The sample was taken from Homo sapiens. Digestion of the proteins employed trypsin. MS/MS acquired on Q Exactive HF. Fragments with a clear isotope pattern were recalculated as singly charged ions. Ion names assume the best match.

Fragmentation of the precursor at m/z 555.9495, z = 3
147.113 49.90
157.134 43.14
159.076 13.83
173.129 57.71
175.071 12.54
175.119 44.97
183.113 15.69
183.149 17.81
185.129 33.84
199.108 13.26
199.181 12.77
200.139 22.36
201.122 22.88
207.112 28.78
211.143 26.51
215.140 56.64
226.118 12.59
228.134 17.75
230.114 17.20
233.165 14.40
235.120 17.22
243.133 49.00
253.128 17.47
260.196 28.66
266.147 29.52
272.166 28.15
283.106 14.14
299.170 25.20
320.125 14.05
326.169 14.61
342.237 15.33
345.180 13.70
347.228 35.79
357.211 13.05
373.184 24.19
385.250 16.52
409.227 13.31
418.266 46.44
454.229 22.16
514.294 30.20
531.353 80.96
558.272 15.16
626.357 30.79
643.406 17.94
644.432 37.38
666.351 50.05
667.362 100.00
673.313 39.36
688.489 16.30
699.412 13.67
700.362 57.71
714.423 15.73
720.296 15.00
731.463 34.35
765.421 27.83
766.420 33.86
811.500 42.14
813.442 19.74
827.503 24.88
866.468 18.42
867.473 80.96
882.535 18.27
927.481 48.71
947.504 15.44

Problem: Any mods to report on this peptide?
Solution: Yes, it has oxidation on M7.

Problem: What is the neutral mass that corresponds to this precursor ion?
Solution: 1664.827 Da, the result of (m/z minus 1.00728) times 3.

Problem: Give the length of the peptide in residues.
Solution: It has 15 residues.

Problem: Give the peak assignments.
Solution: y5 at 531.35 | y1 at 147.11 | y4 at 418.27 | b6 at 673.31 | y6 at 644.43 | y3 at 347.23 | y7 at 731.46 | y2 at 260.20 | y4-NH3 2+ at 201.12 | b4-NH3 at 454.23 | b3 at 357.21 | b2-H2O at 226.12

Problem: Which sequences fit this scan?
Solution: KDLNSDM[Oxidation]DSILASLK
Est. probability: 0.99
Close rivals: none

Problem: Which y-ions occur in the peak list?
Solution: y1, y2, y3, y4, y5, y6 and y7.